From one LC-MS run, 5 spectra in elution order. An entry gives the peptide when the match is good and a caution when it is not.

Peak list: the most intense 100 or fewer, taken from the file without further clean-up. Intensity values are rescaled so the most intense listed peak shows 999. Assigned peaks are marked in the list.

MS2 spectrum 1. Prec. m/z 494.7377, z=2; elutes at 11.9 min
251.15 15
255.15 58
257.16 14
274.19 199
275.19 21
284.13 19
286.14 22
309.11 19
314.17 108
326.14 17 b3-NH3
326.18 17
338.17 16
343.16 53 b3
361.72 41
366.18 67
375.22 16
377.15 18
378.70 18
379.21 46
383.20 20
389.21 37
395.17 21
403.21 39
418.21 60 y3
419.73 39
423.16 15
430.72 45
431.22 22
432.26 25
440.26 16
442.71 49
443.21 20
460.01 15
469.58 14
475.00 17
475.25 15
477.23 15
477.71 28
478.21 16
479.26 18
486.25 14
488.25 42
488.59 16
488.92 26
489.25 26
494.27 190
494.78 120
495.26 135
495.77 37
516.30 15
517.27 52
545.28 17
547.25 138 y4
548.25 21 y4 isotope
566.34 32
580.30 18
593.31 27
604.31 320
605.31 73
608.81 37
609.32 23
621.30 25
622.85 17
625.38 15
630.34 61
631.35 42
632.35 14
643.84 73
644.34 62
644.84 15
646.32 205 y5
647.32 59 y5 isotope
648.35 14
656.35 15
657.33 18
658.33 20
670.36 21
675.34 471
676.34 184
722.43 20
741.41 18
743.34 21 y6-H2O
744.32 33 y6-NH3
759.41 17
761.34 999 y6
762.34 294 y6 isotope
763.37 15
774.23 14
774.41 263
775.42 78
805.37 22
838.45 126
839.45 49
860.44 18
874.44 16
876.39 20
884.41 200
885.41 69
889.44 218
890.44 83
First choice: NIDVENER
How sure: 99%
Modifications: none
Intensity explained: 29%
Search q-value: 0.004
Protein's organism: Myxococcus xanthus
Specificity: one end was not made by the enzyme

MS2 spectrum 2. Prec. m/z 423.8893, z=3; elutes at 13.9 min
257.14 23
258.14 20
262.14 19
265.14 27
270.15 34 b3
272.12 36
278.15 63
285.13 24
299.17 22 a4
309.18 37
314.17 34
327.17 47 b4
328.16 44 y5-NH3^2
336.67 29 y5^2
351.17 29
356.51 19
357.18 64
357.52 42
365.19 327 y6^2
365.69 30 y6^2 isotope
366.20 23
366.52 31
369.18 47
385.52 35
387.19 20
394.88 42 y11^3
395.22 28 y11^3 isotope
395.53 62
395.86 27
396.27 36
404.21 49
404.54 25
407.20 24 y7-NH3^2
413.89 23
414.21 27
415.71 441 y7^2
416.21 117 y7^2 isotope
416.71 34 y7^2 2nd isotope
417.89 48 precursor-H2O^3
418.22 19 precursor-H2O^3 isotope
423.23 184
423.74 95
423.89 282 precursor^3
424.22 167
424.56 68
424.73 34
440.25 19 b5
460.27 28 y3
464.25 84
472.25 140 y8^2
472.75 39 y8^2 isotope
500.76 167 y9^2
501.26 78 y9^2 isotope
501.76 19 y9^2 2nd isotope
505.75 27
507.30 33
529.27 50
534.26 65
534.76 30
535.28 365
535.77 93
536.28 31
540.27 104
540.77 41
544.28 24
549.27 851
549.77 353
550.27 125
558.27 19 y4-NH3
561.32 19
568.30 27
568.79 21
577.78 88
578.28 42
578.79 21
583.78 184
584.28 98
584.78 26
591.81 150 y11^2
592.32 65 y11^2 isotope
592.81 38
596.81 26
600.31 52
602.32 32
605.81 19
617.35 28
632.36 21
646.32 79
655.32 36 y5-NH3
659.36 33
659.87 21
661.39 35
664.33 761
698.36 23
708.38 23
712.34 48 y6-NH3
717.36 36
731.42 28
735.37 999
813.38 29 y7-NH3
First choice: SLS(-h2o)GLTGPDRER
How sure: 90%
Modifications: dehydration on S3
Intensity explained: 27%
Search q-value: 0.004
Protein's organism: Myxococcus xanthus

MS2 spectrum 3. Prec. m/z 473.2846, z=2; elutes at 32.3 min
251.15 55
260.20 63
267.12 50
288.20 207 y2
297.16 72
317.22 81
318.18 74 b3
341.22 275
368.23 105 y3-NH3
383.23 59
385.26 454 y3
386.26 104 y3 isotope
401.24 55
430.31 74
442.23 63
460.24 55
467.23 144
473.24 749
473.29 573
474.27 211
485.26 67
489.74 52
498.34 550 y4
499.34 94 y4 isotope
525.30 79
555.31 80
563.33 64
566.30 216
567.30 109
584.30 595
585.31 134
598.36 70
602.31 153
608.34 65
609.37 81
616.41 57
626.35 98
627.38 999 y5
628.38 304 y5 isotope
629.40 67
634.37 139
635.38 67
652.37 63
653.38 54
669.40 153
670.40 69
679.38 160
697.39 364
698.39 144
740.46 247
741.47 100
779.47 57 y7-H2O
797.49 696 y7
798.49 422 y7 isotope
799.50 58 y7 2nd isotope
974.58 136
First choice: FGIELPLR selected as M+1
How sure: 99%
Modifications: none
Intensity explained: 40%
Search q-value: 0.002
Protein's organism: Myxococcus xanthus

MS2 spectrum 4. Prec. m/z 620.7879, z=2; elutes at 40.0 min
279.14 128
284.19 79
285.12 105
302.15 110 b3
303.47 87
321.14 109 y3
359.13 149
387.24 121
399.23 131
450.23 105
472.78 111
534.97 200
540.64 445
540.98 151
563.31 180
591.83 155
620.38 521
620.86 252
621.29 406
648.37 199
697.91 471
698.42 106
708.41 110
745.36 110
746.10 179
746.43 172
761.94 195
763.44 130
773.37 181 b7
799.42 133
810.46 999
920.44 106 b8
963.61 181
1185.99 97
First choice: MLGLDGWFSTN
How sure: 70%

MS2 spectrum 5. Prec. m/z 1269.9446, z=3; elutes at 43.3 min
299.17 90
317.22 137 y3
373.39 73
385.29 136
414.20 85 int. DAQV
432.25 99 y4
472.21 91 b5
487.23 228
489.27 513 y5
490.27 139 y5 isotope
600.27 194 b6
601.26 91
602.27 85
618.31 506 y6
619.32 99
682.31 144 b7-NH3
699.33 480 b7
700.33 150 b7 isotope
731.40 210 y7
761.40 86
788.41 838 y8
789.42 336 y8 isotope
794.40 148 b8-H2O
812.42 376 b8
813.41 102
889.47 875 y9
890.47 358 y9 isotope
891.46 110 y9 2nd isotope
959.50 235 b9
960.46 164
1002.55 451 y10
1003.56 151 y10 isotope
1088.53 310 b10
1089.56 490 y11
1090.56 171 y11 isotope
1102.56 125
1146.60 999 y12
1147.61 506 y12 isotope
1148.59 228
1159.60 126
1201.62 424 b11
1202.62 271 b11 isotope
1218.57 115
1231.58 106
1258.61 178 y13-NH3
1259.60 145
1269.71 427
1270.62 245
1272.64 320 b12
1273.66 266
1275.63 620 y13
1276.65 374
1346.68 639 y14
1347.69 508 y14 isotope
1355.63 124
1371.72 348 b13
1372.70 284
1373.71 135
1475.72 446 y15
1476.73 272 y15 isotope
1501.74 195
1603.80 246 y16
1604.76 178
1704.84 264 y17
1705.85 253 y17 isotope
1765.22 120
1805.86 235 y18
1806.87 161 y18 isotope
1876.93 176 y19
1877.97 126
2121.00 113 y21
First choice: GLDDAQVLFELAVEANDEATTQEAEGSLTGLEGDVAK selected as M+2
How sure: 95%
Modifications: none
Intensity explained: 77%
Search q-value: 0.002
Protein's organism: Myxococcus xanthus

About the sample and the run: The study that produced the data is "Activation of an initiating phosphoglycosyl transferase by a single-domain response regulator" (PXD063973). The sample was prepared from Myxococcus xanthus DK 1622. The peptides come from proteins digested with trypsin. Instrument and fragmentation method: Orbitrap Exploris 480, HCD.